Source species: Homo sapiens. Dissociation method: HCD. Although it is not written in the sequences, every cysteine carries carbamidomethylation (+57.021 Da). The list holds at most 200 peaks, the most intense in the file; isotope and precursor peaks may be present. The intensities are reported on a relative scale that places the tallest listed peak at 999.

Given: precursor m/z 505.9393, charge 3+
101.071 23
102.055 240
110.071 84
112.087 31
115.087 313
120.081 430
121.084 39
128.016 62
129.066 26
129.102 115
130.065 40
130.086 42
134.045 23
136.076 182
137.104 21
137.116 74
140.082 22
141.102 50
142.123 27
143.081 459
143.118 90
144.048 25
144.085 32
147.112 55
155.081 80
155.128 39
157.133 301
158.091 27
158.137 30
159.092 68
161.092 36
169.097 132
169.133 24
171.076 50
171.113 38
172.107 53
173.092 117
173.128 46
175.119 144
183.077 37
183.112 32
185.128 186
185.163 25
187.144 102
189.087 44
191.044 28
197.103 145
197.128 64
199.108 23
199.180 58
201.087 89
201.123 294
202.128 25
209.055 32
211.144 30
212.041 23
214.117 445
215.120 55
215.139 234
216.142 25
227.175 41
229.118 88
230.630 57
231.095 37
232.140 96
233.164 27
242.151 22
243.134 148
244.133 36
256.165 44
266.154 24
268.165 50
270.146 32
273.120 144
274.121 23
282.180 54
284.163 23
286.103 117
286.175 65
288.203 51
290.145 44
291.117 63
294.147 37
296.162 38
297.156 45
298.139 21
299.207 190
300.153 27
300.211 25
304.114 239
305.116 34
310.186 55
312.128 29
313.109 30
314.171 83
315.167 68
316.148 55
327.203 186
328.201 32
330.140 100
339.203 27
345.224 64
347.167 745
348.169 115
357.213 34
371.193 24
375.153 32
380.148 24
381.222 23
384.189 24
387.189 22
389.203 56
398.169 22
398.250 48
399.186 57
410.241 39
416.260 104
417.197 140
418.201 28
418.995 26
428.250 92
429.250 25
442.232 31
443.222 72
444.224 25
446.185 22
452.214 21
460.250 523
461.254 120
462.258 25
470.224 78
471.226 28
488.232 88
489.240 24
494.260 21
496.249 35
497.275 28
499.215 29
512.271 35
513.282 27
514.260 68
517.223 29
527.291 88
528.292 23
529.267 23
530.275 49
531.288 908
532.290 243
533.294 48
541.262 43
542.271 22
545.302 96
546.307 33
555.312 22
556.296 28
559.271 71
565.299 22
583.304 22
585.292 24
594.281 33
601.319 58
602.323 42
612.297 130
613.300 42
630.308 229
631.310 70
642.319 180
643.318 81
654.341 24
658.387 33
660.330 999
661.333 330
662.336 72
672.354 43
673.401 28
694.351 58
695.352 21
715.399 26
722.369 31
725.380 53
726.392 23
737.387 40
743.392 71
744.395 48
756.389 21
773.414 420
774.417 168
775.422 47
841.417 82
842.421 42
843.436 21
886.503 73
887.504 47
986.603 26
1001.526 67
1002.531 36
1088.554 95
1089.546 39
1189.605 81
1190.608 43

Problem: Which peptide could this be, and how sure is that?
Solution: AAAITSDILEALGRD
How sure: firm

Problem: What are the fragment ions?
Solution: 102.055 (imm. E); 112.087 (imm. R-NH3); 115.087 (a2); 134.045 (y1); 143.081 (b2); 143.118 (internal LG-CO); 144.085 (b2 isotope); 157.133 (internal AI-CO); 158.137 (internal AI-CO isotope); 161.092 (internal TS-CO); 171.076 (internal TS-H2O); 171.113 (internal LG); 173.092 (internal EA-CO); 183.077 (internal EA-H2O); 185.128 (internal AI); 187.144 (internal IT-CO); 189.087 (internal TS); 197.128 (internal IT-H2O); 199.180 (internal IL-CO); 201.087 (internal EA); 201.123 (internal DI-CO); 202.128 (internal DI-CO isotope); 214.117 (b3); 215.120 (b3 isotope); 215.139 (internal IT); 216.142 (internal IT isotope); 227.175 (internal IL); 229.118 (internal DI); 230.630 (y4++); 242.151 (internal ALG); 243.134 (internal LE); 256.165 (internal AAI); 268.165 (internal AIT-H2O); 273.120 (y2-NH3); 274.121 (y2-NH3 isotope); 286.103 (internal TSD-H2O); 286.175 (internal AIT); 290.145 (y2); 296.162 (internal LEA-H2O); 298.139 (internal SDI-H2O); 299.207 (a4); 300.211 (a4 isotope); 304.114 (internal TSD); 305.116 (internal TSD isotope); 314.171 (internal LEA); 316.148 (internal SDI); 327.203 (b4); 330.140 (y3-NH3); 347.167 (y3); 348.169 (y3 isotope); 357.213 (internal AAIT); 371.193 (internal EALG); 398.250 (internal ALGR); 410.241 (b5-H2O); 417.197 (internal ITSD); 418.201 (internal ITSD isotope); 428.250 (b5); 429.250 (b5 isotope); 443.222 (y4-NH3); 444.224 (y4-NH3 isotope); 460.250 (y4); 461.254 (y4 isotope); 462.258 (y4 2nd isotope); 497.275 (b6-H2O); 513.282 (y5-H2O); 514.260 (y5-NH3); 531.288 (y5); 532.290 (y5 isotope); 533.294 (y5 2nd isotope); 612.297 (b7-H2O); 613.300 (b7-H2O isotope); 630.308 (b7); 631.310 (b7 isotope); 642.319 (y6-H2O); 643.318 (y6-H2O isotope); 660.330 (y6); 661.333 (y6 isotope); 662.336 (y6 2nd isotope); 715.399 (a8); 725.380 (b8-H2O); 743.392 (b8); 744.395 (b8 isotope); 756.389 (y7-NH3); 773.414 (y7); 774.417 (y7 isotope); 775.422 (y7 2nd isotope); 886.503 (y8); 887.504 (y8 isotope); 1001.526 (y9); 1002.531 (y9 isotope); 1088.554 (y10); 1189.605 (y11); 1190.608 (y11 isotope)

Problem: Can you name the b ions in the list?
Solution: b2, b3, b4, b5, b7 and b8.